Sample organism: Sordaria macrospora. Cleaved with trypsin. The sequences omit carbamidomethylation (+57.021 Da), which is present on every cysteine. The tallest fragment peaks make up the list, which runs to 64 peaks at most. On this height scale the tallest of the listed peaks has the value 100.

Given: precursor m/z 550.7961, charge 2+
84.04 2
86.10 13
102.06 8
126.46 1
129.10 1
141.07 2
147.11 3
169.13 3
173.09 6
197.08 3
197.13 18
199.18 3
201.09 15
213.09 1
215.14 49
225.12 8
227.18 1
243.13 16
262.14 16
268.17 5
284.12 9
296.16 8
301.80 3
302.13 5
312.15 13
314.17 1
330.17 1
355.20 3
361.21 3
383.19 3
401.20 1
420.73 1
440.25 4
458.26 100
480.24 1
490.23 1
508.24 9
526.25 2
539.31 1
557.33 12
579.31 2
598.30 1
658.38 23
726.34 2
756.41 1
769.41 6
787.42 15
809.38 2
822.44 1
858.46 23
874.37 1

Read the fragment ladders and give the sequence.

The 2+ precursor ion, m/z 550.7961, has neutral mass 1099.578 Da.

From a start of water plus a proton (19.018), the y ions read from the C-terminal end:
y1 147.11: +128.09 = K
y2 262.14: +115.03 = D
y3 361.21: +99.07 = V
y4 458.26: +97.05 = P
y5 557.33: +99.07 = V
y6 658.38: +101.05 = T
y7 787.42: +129.04 = E
y8 858.46: +71.04 = A
Gap between the last y ion and the whole peptide (MH+): 242.12 = possibly E + L/I, or K + N

b ions in order from the N-terminus, measured from a proton (1.007):
b2 243.13: +242.12 = possibly E + L/I, or K + N
b3 314.17: +71.04 = A

Result: [gap 242.12]AETVPVDK, incomplete where a mass is shown.

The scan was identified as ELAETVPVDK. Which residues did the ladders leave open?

Gap 242.12 -> EL (242.127)
Its calculated mass is 1099.576 Da, and the precursor gives 1099.578.

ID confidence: 99%
Fragment annotation: [(147.11, "y1 +K"), (262.14, "y2 +D"), (361.21, "y3 +V"), (458.26, "y4 +P"), (557.33, "y5 +V"), (658.38, "y6 +T"), (787.42, "y7 +E"), (858.46, "y8 +A"), (243.13, "b2 +EL"), (314.17, "b3 +A"), (129.10, "y1-H2O"), (440.25, "y4-H2O"), (769.41, "y7-H2O"), (420.73, "y8-H2O²⁺"), (225.12, "b2-H2O"), (296.16, "b3-H2O"), (526.25, "b5-H2O"), (102.06, "a1"), (215.14, "a2"), (169.13, "int VP-CO"), (173.09, "int AE-CO"), (197.13, "int VP"), (201.09, "int AE"), (284.12, "int AET-H2O"), (302.13, "int AET"), (312.15, "int PVD"), (330.17, "int ETV"), (401.20, "int AETV"), (84.04, "imm. E-H2O"), (86.10, "imm. L/I")]